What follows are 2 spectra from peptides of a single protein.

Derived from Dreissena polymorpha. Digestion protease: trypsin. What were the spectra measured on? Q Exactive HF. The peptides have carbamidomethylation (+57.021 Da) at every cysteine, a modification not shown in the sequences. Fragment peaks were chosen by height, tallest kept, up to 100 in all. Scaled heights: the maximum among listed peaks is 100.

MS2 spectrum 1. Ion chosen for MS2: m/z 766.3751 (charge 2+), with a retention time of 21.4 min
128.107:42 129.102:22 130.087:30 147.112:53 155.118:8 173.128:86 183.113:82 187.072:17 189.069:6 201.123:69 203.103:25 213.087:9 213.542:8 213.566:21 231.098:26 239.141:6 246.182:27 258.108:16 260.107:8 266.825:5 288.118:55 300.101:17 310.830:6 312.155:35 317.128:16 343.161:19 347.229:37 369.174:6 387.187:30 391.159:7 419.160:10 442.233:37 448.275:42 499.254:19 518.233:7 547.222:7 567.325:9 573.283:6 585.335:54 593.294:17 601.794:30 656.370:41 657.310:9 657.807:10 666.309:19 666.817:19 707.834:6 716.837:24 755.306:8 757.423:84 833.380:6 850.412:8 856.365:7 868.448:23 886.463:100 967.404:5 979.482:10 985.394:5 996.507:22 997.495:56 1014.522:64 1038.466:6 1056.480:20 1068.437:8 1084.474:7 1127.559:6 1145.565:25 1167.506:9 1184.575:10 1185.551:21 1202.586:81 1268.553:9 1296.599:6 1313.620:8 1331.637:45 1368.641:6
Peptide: VTEGMQQ(deam)TAHTTVK - high
Marked peaks: {"y8": 886.463, "a2": 173.128, "y7": 757.423, "b2-18": 183.113, "y11": 1202.586, "b2": 201.123, "y9": 1014.522, "y9-17": 997.495, "internal TEG": 288.118, "y5": 585.335, "y1": 147.112, "y12": 1331.637, "y4": 448.275, "y6": 656.370, "y3": 347.229, "b3-18": 312.155, "b4": 387.187, "y11^2": 601.794, "y1-17": 130.087, "y2": 246.182, "internal TE": 231.098, "y10": 1145.565, "internal TT": 203.103, "y13^2": 716.837, "y8-18": 868.448, "y1-18": 129.102, "y9-18": 996.507, "y11-17": 1185.551, "a10": 1056.480, "y12^2 isotope": 666.817, "y12^2": 666.309, "y9-17^2": 499.254, "internal EG": 187.072, "internal QQ(deam)": 258.108, "internal GMQ": 317.128, "y11-18": 1184.575, "internal TEGM": 419.160, "y12-17^2": 657.807, "y12-18^2": 657.310, "b12-18": 1268.553, "internal TE-18": 213.087, "b11-18": 1167.506, "y5-18": 567.325, "y12-18": 1313.620, "internal MQ": 260.107, "b5": 518.233, "b10": 1084.474, "internal GM": 189.069, "b4-18": 369.174, "y10-18": 1127.559, "y10^2": 573.283, "y13-18^2": 707.834}

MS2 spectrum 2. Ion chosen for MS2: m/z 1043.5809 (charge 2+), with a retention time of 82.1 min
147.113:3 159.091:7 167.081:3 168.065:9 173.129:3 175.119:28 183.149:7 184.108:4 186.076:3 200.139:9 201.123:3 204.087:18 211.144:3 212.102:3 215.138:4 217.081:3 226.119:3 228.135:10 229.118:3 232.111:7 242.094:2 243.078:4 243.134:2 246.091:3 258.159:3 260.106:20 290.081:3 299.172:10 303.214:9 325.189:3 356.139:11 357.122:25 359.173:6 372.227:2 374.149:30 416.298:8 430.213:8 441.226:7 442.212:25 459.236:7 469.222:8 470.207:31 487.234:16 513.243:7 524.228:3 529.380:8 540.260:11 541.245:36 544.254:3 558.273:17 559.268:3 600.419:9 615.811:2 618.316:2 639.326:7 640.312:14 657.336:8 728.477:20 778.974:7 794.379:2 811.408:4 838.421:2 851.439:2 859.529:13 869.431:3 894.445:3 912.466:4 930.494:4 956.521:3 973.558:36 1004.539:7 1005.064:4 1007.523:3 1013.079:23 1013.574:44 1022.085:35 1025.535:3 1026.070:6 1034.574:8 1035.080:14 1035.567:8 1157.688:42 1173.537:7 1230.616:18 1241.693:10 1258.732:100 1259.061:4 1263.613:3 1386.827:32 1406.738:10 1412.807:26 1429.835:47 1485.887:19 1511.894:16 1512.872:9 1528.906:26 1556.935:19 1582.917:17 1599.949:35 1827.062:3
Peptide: QMNIAVK(carb)TIANMGAALIKR - fairly high
Marked peaks: {"y12": 1258.732, "y13": 1429.835, "y11": 1157.688, "y9": 973.558, "b5-17": 541.245, "y15": 1599.949, "b4-17": 470.207, "b3": 374.149, "y1": 175.119, "y14": 1528.906, "y13-17": 1412.807, "b3-17": 357.122, "b2": 260.106, "y7": 728.477, "b5": 558.273, "y15-17": 1582.917, "b4": 487.234, "y14-17": 1511.894, "b6-17": 640.312, "precursor-17^2": 1035.080, "y8": 859.529, "b3-18": 356.139, "b5-18": 540.260, "internal NI": 228.135, "y12-17": 1241.693, "internal NIA": 299.172, "y2": 303.214, "internal NI-28": 200.139, "y5": 600.419, "b4-18": 469.222, "b6": 657.336, "internal MNIA": 430.213, "precursor-18^2": 1034.574, "y4": 529.380, "y3": 416.298, "a4": 459.236, "a2": 232.111, "b6-18": 639.326, "internal MNI": 359.173, "b7-17": 811.408, "internal TI": 215.138, "b8-17": 912.466, "b2-17": 243.078, "y17": 1827.062, "b18^2": 956.521, "b9-17": 1025.535, "internal MN": 246.091, "b2-18": 242.094, "internal VK(carb)T": 372.227}

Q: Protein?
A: Vitellogenin domain-containing protein (DPMN_192633, A0A9D4BFA6).